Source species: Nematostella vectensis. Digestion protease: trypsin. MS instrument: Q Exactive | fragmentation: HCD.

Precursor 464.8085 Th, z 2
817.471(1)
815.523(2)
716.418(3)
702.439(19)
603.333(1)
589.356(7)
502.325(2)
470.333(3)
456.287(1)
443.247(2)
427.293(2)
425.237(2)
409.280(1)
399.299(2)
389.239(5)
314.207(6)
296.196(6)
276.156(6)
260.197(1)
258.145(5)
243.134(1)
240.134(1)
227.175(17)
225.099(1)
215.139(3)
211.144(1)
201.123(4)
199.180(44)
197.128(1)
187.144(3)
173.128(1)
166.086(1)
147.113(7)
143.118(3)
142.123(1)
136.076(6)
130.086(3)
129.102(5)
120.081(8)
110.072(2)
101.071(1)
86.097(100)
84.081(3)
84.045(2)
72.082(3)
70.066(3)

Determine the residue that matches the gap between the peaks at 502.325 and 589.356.
Here the gap is 87.031, a match for serine (S) with its residue mass of 87.032.

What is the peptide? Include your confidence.
LLLSIIEK
Chance of being right: 0.85
Alternative assignments: LLLSLIEK, 0.05; LLISIIEK, 0.05
These differ only by I and L, which have the same mass.

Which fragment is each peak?
m/z 84.05: imm E-H2O
m/z 84.08: imm K-NH3
m/z 86.10: imm L/I
m/z 129.10: y1-H2O
m/z 130.09: y1-NH3
m/z 147.11: y1
m/z 173.13: internal-LS-CO
m/z 199.18: a2
m/z 201.12: internal-LS
m/z 215.14: internal-IE-CO
m/z 227.18: b2
m/z 243.13: internal-IE
m/z 258.15: y2-H2O
m/z 276.16: y2
m/z 296.20: internal-LLS-H2O
m/z 314.21: internal-LLS
m/z 389.24: y3
m/z 399.30: a4
m/z 409.28: b4-H2O
m/z 427.29: b4
m/z 443.25: internal-SIIE
m/z 502.33: y4
m/z 589.36: y5
m/z 702.44: y6
m/z 815.52: y7